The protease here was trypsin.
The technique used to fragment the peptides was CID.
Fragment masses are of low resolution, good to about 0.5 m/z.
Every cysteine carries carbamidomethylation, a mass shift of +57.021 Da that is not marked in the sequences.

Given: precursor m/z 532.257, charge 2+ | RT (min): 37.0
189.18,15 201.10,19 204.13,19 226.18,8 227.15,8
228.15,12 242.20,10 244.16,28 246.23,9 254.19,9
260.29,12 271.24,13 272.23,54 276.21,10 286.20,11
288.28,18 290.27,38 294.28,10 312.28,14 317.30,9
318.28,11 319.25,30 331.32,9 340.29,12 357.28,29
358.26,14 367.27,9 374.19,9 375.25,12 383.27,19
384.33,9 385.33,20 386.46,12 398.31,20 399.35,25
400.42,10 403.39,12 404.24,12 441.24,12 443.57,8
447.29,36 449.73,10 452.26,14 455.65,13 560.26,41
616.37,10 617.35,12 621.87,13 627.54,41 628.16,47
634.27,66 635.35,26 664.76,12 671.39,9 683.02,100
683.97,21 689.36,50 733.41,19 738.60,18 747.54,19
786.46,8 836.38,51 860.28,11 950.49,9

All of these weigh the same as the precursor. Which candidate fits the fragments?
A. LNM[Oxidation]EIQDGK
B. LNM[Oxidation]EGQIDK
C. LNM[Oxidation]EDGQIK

Choice A, LNM[Oxidation]EIQDGK. Series b and y, matched ions: 11 for A, 6 for B and 7 for C.

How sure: firm, 99%
Peak annotations: y2 = 204.13, b2 = 228.15, y3 = 319.25, b3 = 375.25, y4 = 447.29, y5 = 560.26, b5 = 617.35, y6-H2O = 671.39, y6 = 689.36, y7 = 836.38, y8 = 950.49